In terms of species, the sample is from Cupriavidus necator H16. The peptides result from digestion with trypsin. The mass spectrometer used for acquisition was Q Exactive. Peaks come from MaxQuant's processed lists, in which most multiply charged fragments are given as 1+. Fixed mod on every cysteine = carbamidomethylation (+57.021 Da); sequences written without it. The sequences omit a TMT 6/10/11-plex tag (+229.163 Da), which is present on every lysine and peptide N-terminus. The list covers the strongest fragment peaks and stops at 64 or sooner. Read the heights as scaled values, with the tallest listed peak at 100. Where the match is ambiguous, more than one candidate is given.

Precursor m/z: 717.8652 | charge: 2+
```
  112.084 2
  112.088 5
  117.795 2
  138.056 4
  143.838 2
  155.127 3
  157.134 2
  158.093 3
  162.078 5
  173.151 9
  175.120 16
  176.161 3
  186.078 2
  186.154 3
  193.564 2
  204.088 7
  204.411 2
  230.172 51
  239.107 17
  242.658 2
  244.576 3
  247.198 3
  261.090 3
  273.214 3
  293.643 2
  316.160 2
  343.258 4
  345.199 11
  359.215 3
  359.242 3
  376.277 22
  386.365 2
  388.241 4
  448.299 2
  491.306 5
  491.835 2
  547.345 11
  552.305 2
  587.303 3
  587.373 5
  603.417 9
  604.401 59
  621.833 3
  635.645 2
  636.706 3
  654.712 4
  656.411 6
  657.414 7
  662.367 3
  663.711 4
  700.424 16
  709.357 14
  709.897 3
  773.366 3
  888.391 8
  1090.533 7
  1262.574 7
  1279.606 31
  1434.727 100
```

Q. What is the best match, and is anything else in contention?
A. {"DAGNGEDNGK": 0.99}

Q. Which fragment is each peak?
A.
376.277 → y1
547.345 → y3
662.367 → y4
1090.533 → y9
345.199 → b1
587.303 → b4
773.366 → b6
888.391 → b7
359.242 → y1-NH3
388.241 → a2
709.357 → parent-NH3(2+)
1434.727 → parent
230.172 → cleaved tag

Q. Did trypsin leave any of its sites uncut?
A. No missed sites.

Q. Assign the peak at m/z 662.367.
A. The peak at m/z 662.367 is assigned to y4, which represents the last 4 residues (DNGK), charge 1+.

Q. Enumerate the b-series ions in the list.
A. b1, b4, b6 and b7.

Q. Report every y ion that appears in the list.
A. y1, y3, y4 and y9.